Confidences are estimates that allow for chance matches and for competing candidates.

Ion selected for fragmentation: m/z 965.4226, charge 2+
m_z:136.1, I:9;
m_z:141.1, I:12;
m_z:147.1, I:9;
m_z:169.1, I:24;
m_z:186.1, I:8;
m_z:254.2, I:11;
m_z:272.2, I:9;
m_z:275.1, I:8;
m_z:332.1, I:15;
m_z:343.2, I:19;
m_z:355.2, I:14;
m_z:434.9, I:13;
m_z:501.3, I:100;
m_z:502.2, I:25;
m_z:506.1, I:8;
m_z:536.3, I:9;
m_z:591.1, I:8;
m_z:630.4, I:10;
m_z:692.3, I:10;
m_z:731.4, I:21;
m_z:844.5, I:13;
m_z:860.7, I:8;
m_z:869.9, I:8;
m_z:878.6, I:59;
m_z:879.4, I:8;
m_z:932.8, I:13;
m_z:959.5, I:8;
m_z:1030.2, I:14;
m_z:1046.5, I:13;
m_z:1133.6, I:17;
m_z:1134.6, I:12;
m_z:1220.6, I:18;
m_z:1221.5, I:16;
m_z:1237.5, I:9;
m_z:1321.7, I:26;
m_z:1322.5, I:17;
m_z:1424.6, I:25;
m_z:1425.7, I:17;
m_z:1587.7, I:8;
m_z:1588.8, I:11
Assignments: y4+ = 501.3, y16++ = 878.6, y12+ = 1321.7, y13+ = 1424.6, y4+ M+1 = 502.2, y6+ = 731.4, b4+ = 343.2, y11+ = 1220.6, y13+ M+1 = 1425.7, y10+ = 1133.6, y12+ M+1 = 1322.5, y11+ M+1 = 1221.5, y7+ = 844.5, y9+ = 1046.5, y10+ M+1 = 1134.6, b3-H2O+ = 254.2, y5+ = 630.4, b7-H2O+ = 692.3, Imm-Y = 136.1, b3+ = 272.2, a2+ or y1+ = 147.1, y2+ = 275.1, b5+ = 506.1, y8+ = 959.5, y14+ = 1587.7, b6-H2O+ = 591.1
Proposed peptide: SSPAYCTSSSDITEPEQK
Chance of being right: 0.99
PTMs: none; Elemental formula: C79H124N20O34S; Monoisotopic mass: 1928.8310 Da; Precursor error: -0.2 ppm; Share of listed intensity explained: 75%; Bond coverage: 14 of 17; Taxon: Mus musculus; Neutral mass: 1928.831 Da; Order not fixed by the main ion series: P15-E16, Q17-K18

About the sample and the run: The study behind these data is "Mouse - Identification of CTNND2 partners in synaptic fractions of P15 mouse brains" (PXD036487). Sample from Mus musculus. Recorded for this sample: strain: Swiss; material: brain synaptic membrane fraction; time: postnatal day 15. The proteins underwent trypsin digestion. Spectra were recorded on Orbitrap Fusion using HCD fragmentation. Fragments were measured at unit resolution, so match them within 0.5 m/z.